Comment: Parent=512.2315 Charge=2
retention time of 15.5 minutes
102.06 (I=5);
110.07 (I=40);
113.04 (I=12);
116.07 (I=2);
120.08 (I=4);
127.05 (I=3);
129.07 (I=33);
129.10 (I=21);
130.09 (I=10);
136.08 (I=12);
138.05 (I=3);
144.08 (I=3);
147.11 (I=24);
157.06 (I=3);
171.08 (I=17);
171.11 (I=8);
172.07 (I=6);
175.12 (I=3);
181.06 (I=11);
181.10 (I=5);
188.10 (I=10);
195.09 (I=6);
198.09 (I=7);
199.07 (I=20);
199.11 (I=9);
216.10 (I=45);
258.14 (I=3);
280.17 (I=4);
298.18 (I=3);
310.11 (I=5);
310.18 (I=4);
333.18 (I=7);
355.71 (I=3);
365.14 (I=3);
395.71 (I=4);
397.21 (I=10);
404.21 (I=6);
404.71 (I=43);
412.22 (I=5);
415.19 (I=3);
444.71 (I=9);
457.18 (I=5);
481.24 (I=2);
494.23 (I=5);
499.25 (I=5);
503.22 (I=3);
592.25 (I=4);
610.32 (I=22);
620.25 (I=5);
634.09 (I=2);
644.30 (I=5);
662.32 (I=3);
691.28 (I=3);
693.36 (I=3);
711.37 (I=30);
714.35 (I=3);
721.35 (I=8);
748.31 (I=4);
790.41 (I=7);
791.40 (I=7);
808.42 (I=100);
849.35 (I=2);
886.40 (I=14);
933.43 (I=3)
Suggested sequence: HGDFYAGEK 0.99
Monoisotopic mass: 1022.4458 Da
Error: +2.6 ppm
Explained intensity: 27%
Backbone bonds with an ion: 8 of 8
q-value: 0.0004
From protein: Isocitrate dehydrogenase [NADP] 2 (icd-2, O53611)
Neutral mass: 1022.448 Da
Fragment annotation:
102.06 (I=5) "imm E";
110.07 (I=40) "imm H";
113.04 (I=12) "unassigned";
116.07 (I=2) "unassigned";
120.08 (I=4) "imm F";
127.05 (I=3) "unassigned";
129.07 (I=33) "unassigned";
129.10 (I=21) "y1-H2O";
130.09 (I=10) "y1-NH3";
136.08 (I=12) "imm Y";
138.05 (I=3) "unassigned";
144.08 (I=3) "unassigned";
147.11 (I=24) "y1";
157.06 (I=3) "unassigned";
171.08 (I=17) "unassigned";
171.11 (I=8) "unassigned";
172.07 (I=6) "unassigned";
175.12 (I=3) "unassigned";
181.06 (I=11) "unassigned";
181.10 (I=5) "unassigned";
188.10 (I=10) "unassigned";
195.09 (I=6) "b2";
198.09 (I=7) "unassigned";
199.07 (I=20) "unassigned";
199.11 (I=9) "unassigned";
216.10 (I=45) "unassigned";
258.14 (I=3) "y2-H2O";
280.17 (I=4) "unassigned";
298.18 (I=3) "unassigned";
310.11 (I=5) "b3";
310.18 (I=4) "unassigned";
333.18 (I=7) "y3";
355.71 (I=3) "unassigned";
365.14 (I=3) "unassigned";
395.71 (I=4) "unassigned";
397.21 (I=10) "unassigned";
404.21 (I=6) "y4";
404.71 (I=43) "unassigned";
412.22 (I=5) "unassigned";
415.19 (I=3) "y7 2+";
444.71 (I=9) "unassigned";
457.18 (I=5) "b4";
481.24 (I=2) "unassigned";
494.23 (I=5) "unassigned";
499.25 (I=5) "unassigned";
503.22 (I=3) "precursor-H2O 2+";
592.25 (I=4) "a5";
610.32 (I=22) "unassigned";
620.25 (I=5) "b5";
634.09 (I=2) "unassigned";
644.30 (I=5) "unassigned";
662.32 (I=3) "unassigned";
691.28 (I=3) "b6";
693.36 (I=3) "unassigned";
711.37 (I=30) "unassigned";
714.35 (I=3) "y6";
721.35 (I=8) "unassigned";
748.31 (I=4) "b7";
790.41 (I=7) "unassigned";
791.40 (I=7) "unassigned";
808.42 (I=100) "unassigned";
849.35 (I=2) "unassigned";
886.40 (I=14) "y8";
933.43 (I=3) "unassigned"

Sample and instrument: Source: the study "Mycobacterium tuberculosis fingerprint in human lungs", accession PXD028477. The study's record names Homo sapiens and Mycobacterium tuberculosis H37Rv. The sample: material: exhaled breath condensate; extract: total protein, trypsin digest. Proteolysis was carried out with trypsin. Run on Q Exactive HF-X.